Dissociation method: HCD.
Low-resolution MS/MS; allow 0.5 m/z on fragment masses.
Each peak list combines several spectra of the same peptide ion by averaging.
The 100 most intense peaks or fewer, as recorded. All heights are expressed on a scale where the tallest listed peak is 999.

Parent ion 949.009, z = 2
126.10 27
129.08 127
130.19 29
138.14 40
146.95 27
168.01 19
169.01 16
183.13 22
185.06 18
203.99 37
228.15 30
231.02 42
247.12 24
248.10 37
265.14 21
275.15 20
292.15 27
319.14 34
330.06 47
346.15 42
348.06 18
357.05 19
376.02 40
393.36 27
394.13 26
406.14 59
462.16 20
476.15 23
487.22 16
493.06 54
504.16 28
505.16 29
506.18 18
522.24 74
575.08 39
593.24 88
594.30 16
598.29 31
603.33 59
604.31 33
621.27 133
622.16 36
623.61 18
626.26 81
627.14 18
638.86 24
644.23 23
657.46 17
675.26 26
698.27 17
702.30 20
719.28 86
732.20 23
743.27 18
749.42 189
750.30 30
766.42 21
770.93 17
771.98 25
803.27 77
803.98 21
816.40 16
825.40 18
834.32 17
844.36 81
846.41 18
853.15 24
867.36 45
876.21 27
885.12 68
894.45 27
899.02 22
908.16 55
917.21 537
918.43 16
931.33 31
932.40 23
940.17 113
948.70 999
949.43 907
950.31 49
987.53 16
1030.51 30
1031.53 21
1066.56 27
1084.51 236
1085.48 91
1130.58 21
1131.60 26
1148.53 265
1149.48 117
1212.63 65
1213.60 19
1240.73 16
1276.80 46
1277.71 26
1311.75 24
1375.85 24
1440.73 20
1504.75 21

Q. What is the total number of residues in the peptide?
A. The peptide is 17 residues long.

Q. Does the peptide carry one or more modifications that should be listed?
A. Yes. Modification entry: oxidation on M12.

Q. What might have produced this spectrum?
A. KYTEVKPALTNM(+15.99)VSATK (prob. 99%)

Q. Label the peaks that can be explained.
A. y1-18 129.08; y1 146.95; y2-17 231.02; y2 248.10; b2-17 275.15; b2 292.15; y3 319.14; y4 406.14; y5-18 487.22; b4-18 504.16; b4 522.24; a5 593.24; b5-18 603.33; b5 621.27; b5 13C 622.16; y12(2+) 638.86; b6 749.42; b6 13C 750.30; y7 766.42; y15(2+) 803.27; b7 846.41; y8 867.36; y16(2+) 885.12; precursor-18(2+) 940.17; b9 1030.51; b9 13C 1031.53; y11-18 1130.58; b10 1131.60; y11 1148.53; y11 13C 1149.48; y12 1276.80; y12 13C 1277.71; y14 1504.75